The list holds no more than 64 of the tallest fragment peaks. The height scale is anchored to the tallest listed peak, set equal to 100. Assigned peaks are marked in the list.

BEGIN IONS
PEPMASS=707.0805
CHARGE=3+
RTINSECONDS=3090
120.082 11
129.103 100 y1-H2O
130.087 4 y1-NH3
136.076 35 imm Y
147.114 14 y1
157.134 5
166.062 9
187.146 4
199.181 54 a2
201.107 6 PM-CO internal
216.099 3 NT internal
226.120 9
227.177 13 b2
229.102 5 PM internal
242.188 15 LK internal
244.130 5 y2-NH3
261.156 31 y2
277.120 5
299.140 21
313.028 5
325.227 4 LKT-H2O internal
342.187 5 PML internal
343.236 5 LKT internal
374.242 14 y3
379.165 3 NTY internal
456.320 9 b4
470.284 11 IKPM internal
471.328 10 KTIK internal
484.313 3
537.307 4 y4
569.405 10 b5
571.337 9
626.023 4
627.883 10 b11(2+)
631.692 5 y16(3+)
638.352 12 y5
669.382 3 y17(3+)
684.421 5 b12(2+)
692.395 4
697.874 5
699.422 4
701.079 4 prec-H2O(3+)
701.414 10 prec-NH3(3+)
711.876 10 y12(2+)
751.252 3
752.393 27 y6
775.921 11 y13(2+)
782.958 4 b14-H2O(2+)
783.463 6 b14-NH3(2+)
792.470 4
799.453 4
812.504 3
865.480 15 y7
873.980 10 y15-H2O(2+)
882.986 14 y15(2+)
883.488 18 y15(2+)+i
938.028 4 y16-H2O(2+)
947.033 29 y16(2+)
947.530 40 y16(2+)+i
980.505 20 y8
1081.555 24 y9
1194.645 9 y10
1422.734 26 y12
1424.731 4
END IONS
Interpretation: LLKTIKPMLTDLNTYLNK
Conf.: 0.99
Mods: none
Precursor error: +3.5 ppm
Intensity explained: 85%
Bond coverage: 16 of 17
Species: Homo sapiens
Precursor neutral mass: 2118.220 Da
Order not fixed by the main ion series: P7-M8

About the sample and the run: The specimen is from Homo sapiens. Enzyme used for proteolysis: trypsin. The fragmentation method was HCD.